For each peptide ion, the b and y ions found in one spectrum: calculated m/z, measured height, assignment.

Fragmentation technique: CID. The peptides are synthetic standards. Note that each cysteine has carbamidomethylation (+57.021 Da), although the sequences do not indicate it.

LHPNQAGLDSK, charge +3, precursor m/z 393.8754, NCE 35
117.576 1 y2++
126.079 1 b2++
147.113 1 y1+
175.090 2 y3++
231.627 2 b4++
231.632 2 y4++
234.145 21 y2+
251.150 5 b2+
260.142 5 y5++
295.656 26 b5++
295.661 26 y6++
331.174 48 b6++
348.203 1 b3+
349.172 9 y3+
359.685 8 b7++
359.690 8 y7++
416.227 4 b8++
416.712 4 y8++
462.246 14 b4+
462.256 14 y4+
473.741 23 b9++
517.257 1 b10++
519.277 100 y5+
533.767 1 y10++
590.305 28 b5+
590.314 28 y6+
661.342 3 b6+
718.363 1 b7+
718.373 1 y7+
831.447 1 b8+
832.416 1 y8+

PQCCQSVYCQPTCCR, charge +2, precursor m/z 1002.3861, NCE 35
335.150 2 y2+
386.149 7 b3+
491.189 2 y7++
495.180 19 y3+
546.180 6 b4+
596.228 2 y4+
622.254 1 y9++
674.238 17 b5+
693.281 100 y5+
761.271 4 b6+
821.339 27 y6+
860.339 14 b7+
889.830 7 y13++
953.860 1 y14++
981.370 38 y7+
1023.402 7 b8+
1144.433 77 y8+
1183.433 6 b9+
1243.502 15 y9+
1311.491 24 b10+
1330.534 22 y10+
1408.544 1 b11+
1458.592 7 y11+
1509.592 4 b12+
1618.623 5 y12+
1669.623 2 b13+
1778.654 9 y13+
1829.653 1 b14+

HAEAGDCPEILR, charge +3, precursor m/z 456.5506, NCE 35
175.119 3 y1+
201.147 1 y3++
205.095 1 b4++
209.103 1 b2+
233.606 1 b5++
288.203 9 y2+
291.119 18 b6++
314.195 100 y5++
338.146 2 b3+
371.135 58 b7++
394.210 18 y6++
401.287 9 y3+
409.183 6 b4+
419.661 1 b8++
451.724 1 y7++
466.204 6 b5+
480.234 1 y8++
484.182 5 b9++
515.753 1 y9++
530.330 7 y4+
540.724 8 b10++
580.274 1 y10++
581.231 15 b6+
597.266 6 b11++
627.382 89 y5+
741.262 38 b7+
787.413 1 y6+
902.440 1 y7+
967.357 1 b9+
1080.442 1 b10+

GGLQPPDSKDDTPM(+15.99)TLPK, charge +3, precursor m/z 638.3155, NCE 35
228.134 5 b3+
244.166 1 y2+
303.170 1 y5++
351.696 2 y6++
356.193 10 b4+
357.250 2 y3+
402.220 1 y7++
440.730 1 b9++
453.246 1 b5+
458.297 1 y4+
517.247 1 y9++
550.298 1 b6+
555.757 1 b11++
581.295 1 y10++
605.333 1 y5+
606.281 3 b12++
624.811 2 y11++
654.807 1 b13++
665.325 1 b7+
682.324 1 y12++
702.385 4 y6+
728.325 1 b14++
730.851 3 y13++
752.357 1 b8+
779.377 100 y14++
803.433 1 y7+
835.391 4 b16++
843.406 5 y15++
880.452 1 b9+
883.917 1 b17++
918.460 1 y8+
928.459 1 y17++
1033.487 1 y9+
1110.506 1 b11+
1211.554 1 b12+
1248.614 1 y11+

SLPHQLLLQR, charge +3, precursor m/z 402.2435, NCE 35
152.092 1 y2++
175.119 3 y1+
201.123 10 b2+
208.634 1 y3++
218.121 1 b4++
265.176 1 y4++
282.150 1 b5++
298.176 1 b3+
303.178 1 y2+
338.692 1 b6++
395.235 1 b7++
416.262 2 y3+
435.235 1 b4+
451.777 1 b8++
454.277 1 y7++
502.804 100 y8++
515.806 1 b9++
529.346 1 y4+
559.346 1 y9++
642.430 1 y5+
676.378 1 b6+
770.488 1 y6+
789.462 1 b7+
902.546 1 b8+
907.547 1 y7+

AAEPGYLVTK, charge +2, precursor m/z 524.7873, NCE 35
248.160 1 y2+
272.124 17 b3+
312.192 1 y5++
340.703 1 y6++
347.229 1 y3+
369.177 1 b4+
389.229 14 y7++
426.198 1 b5+
453.750 22 y8++
460.313 3 y4+
489.269 3 y9++
589.262 1 b6+
623.376 1 y5+
680.398 3 y6+
702.346 1 b7+
777.451 100 y7+
801.414 1 b8+
902.462 1 b9+
906.493 9 y8+
977.530 1 y9+

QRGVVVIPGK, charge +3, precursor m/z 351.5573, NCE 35
143.087 5 b2++
147.113 7 y1+
151.097 4 y3++
204.134 2 y2+
207.639 16 y4++
221.132 6 b4++
257.173 72 y5++
270.666 51 b5++
301.187 100 y3+
306.708 36 y6++
320.200 68 b6++
342.188 63 b3+
356.242 1 y7++
376.742 75 b7++
414.271 59 y4+
425.269 3 b8++
441.257 38 b4+
462.803 6 y9++
513.340 66 y5+
540.325 38 b5+
612.408 5 y6+
639.394 25 b6+
711.476 1 y7+
752.478 1 b7+

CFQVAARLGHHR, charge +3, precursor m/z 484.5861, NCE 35
175.119 3 y1+
225.122 1 y3++
253.633 1 y4++
308.106 7 b2+
310.175 2 y5++
312.178 2 y2+
388.225 3 y6++
417.208 3 b7++
423.744 8 y7++
436.165 9 b3+
449.237 7 y3+
459.262 33 y8++
473.750 19 b8++
502.261 1 b9++
506.258 3 y4+
508.797 26 y9++
535.233 3 b4+
572.826 100 y10++
606.270 2 b5+
619.342 6 y5+
639.320 5 b11++
646.360 7 y11++
677.308 1 b6+
775.443 1 y6+
833.409 1 b7+
846.481 1 y7+
946.493 1 b8+
1003.514 1 b9+
1016.586 1 y9+
1140.573 1 b10+

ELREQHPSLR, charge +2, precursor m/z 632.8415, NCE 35
243.134 1 b2+
288.203 2 y2+
305.177 1 y5++
328.672 1 b5++
369.206 1 y6++
375.235 1 y3+
397.201 1 b6++
399.235 4 b3+
433.728 1 y7++
445.728 2 b7++
472.288 15 y4+
489.244 2 b8++
511.778 4 y8++
528.278 6 b4+
545.786 3 b9++
568.320 100 y9++
609.347 13 y5+
656.336 2 b5+
737.405 6 y6+
793.395 10 b6+
866.448 9 y7+
890.448 5 b7+
977.480 1 b8+
1022.549 1 y8+
1090.564 6 b9+
1135.633 2 y9+

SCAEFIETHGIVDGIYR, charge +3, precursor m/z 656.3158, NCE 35
226.137 1 y3++
248.070 8 b2+
312.161 1 y5++
319.107 3 b3+
338.182 1 y2+
361.695 1 y6++
418.237 1 y7++
448.150 3 b4+
451.266 1 y3+
508.288 6 y4+
515.277 2 y9++
538.229 1 b9++
565.801 6 y10++
566.740 4 b10++
595.218 3 b5+
623.282 13 b11++
623.315 13 y5+
630.323 10 y11++
672.816 2 b12++
686.865 13 y12++
708.302 2 b6+
722.383 12 y6+
730.330 2 b13++
758.840 1 b14++
760.399 28 y13++
824.920 31 y14++
835.467 1 y7+
837.345 1 b7+
860.439 100 y15++
892.489 3 y8+
938.392 1 b8+
940.454 1 y16++
1029.548 1 y9+
1075.451 1 b9+
1130.595 1 y10+
1132.473 1 b10+
1245.557 1 b11+
1259.638 1 y11+
1344.625 1 b12+
1372.722 1 y12+

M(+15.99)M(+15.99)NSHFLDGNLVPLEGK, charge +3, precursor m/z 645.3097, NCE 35
204.134 3 y2+
272.160 3 y5++
295.078 2 b2+
317.110 3 b5++
321.695 1 y6++
333.177 3 y3+
378.237 2 y7++
390.644 19 b6++
409.121 2 b3+
435.258 1 y8++
446.261 3 y4+
447.186 16 b7++
496.153 6 b4+
504.699 16 b8++
521.282 5 y10++
533.210 7 b9++
543.314 100 y5+
590.232 18 b10++
633.212 31 b5+
642.382 1 y6+
696.308 26 b12++
719.888 1 y13++
744.834 2 b13++
755.466 10 y7+
763.404 4 y14++
780.280 10 b6+
801.376 3 b14++
865.897 6 b15++
869.509 8 y8+
893.364 15 b7+
894.408 11 b16++
926.531 11 y9+
1008.391 1 b8+
1041.557 16 y10+
1065.413 2 b9+
1154.642 4 y11+
1179.456 2 b10+
1292.540 3 b11+
1391.608 4 b12+

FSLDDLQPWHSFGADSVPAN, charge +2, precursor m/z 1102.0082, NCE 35
348.192 1 b3+
400.219 1 y4+
463.219 1 b4+
487.251 1 y5+
551.252 1 y11++
578.246 2 b5+
602.278 1 y6+
620.293 1 b10++
644.291 1 y12++
673.315 2 y7+
691.330 2 b6+
730.337 2 y8+
737.344 1 b12++
801.373 7 b14++
813.389 1 y15++
819.388 9 b7+
858.886 3 b15++
870.902 1 y16++
877.405 2 y9+
902.402 3 b16++
916.441 1 b8+
928.416 1 y17++
951.936 22 b17++
964.437 1 y10+
984.958 1 y18++
1000.463 3 b18++
1028.474 1 y19++
1035.981 17 b19++
1101.496 1 y11+
1102.520 1 b9+
1239.579 4 b10+
1287.575 1 y12+
1326.611 2 b11+
1384.628 29 y13+
1473.680 8 b12+
1512.687 2 y14+
1530.701 2 b13+
1601.738 7 b14+
1625.771 2 y15+
1716.765 5 b15+
1740.798 1 y16+
1803.797 3 b16+
1855.825 1 y17+
1902.866 100 b17+
1968.909 1 y18+

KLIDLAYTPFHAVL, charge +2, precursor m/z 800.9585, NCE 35
231.170 1 y2+
242.186 1 b2+
302.207 1 y3+
355.270 3 b3+
409.245 1 b7++
439.266 2 y4+
470.297 8 b4+
474.253 1 y8++
508.295 1 b9++
566.313 1 y10++
583.381 9 b5+
586.335 1 y5+
650.358 26 b11++
654.419 12 b6+
680.369 1 y12++
683.388 17 y6+
685.877 82 b12++
735.411 100 b13++
736.911 1 y13++
784.435 12 y7+
817.482 11 b7+
918.529 19 b8+
947.499 10 y8+
1015.582 1 b9+
1018.536 12 y9+
1131.620 10 y10+
1162.651 7 b10+
1246.647 5 y11+
1299.710 2 b11+
1359.731 4 y12+
1370.747 1 b12+
1469.815 1 b13+
1472.815 2 y13+